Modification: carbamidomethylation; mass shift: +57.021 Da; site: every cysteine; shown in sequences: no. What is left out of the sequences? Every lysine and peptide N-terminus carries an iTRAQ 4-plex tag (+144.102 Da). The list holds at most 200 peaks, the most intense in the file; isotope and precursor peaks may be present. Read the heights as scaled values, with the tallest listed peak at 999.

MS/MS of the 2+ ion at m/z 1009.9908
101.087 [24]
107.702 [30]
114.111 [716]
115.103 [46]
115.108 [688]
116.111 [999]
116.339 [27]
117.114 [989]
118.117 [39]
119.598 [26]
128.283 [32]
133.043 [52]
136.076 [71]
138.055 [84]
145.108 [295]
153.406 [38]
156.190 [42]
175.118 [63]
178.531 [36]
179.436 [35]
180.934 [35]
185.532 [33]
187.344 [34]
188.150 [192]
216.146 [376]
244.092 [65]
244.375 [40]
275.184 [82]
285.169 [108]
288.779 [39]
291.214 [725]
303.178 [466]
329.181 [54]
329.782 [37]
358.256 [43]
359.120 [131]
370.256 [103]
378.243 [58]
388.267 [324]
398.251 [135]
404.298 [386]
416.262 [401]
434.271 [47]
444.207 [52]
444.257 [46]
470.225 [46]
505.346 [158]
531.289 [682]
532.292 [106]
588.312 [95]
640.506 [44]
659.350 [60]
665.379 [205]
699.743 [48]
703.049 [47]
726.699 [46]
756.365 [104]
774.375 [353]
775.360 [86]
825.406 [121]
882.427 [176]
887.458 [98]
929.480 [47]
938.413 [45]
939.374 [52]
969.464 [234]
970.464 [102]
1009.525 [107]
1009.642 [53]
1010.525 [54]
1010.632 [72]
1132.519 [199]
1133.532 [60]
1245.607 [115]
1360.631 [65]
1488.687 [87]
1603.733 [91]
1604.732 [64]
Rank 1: ASLN(deam)GADIYSGCCTLK
Probability: 99%
Precursor mass error: -1.1 ppm
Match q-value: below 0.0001
Protein's organism: Mus musculus
Neutral mass: 2017.967 Da
Annotation:
114.111 → tag reporter
115.103 → tag reporter
115.108 → tag reporter
116.111 → tag reporter
117.114 → tag reporter
118.117 → tag reporter iso1
133.043 → immonium C(cam)
136.076 → immonium Y
145.108 → cleaved tag
188.150 → a1
216.146 → b1
244.092 → internal N(deam)GA
275.184 → a2
285.169 → b2-H2O
291.214 → y1
303.178 → b2
359.120 → internal N(deam)GAD
388.267 → a3
398.251 → b3-H2O
404.298 → y2
416.262 → b3
505.346 → y3
531.289 → b4
532.292 → b4 iso1
588.312 → b5
659.350 → b6
665.379 → y4
756.365 → b7-H2O
774.375 → b7
825.406 → y5
882.427 → y6
887.458 → b8
969.464 → y7
970.464 → y7 iso1
1132.519 → y8
1133.532 → y8 iso1
1245.607 → y9
1360.631 → y10
1488.687 → y12
1603.733 → y13
1604.732 → y13 iso1

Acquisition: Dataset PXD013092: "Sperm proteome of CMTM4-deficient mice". The material is from Mus musculus. Sample details: material: sperm; itraq mix: Cmtm4 knockout and wild type. The proteins underwent trypsin digestion. Mass spectrometer: Q Exactive.